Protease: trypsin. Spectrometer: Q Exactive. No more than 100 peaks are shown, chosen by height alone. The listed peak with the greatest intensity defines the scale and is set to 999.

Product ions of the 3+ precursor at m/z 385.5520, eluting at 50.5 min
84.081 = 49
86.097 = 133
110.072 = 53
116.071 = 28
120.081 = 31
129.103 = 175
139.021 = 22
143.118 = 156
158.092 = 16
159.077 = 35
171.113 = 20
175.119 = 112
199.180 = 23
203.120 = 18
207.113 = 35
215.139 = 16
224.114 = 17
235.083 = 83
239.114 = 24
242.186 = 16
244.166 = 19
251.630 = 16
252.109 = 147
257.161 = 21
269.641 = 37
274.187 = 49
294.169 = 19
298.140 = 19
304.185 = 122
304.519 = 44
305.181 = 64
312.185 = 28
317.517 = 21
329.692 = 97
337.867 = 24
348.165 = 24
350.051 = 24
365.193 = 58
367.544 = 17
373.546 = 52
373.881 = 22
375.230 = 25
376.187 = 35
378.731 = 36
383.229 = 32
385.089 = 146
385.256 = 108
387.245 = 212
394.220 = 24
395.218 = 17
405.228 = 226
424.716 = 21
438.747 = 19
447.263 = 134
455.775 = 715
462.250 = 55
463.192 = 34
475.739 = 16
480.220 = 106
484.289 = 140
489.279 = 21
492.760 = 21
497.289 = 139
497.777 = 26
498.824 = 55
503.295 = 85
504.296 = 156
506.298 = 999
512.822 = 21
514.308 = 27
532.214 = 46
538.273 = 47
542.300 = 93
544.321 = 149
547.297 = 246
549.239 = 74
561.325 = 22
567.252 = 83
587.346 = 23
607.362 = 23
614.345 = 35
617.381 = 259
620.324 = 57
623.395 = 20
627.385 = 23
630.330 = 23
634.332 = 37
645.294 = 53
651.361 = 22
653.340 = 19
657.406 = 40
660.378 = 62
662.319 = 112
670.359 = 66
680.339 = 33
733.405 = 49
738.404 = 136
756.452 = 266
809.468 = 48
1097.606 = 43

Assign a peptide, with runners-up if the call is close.
[+42.0106]-TTHRLVMVR - firm

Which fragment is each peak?
ion	m/z
immonium L/I	86.097
immonium H	110.072
a(1)	116.071
y(1)-NH3	158.092
y(1)	175.119
y(3) 2+	203.120
int TH	239.114
y(2)-NH3	257.161
b(4) 2+	269.641
y(2)	274.187
int HR	294.169
y(7) 3+	304.185
y(7) 3+ M+1	304.519
y(8) 3+	337.867
y(6)-NH3 2+	378.731
y(6) 2+	387.245
int THR	395.218
y(3)	405.228
y(7)-NH3 2+	447.263
y(7) 2+	455.775
y(8)-H2O 2+	497.289
y(4)	504.296
y(8) 2+	506.298
b(4)	538.273
y(5)	617.381
b(5)-NH3	634.332
b(5)	651.361
b(6)-NH3	733.405
y(6)-NH3	756.452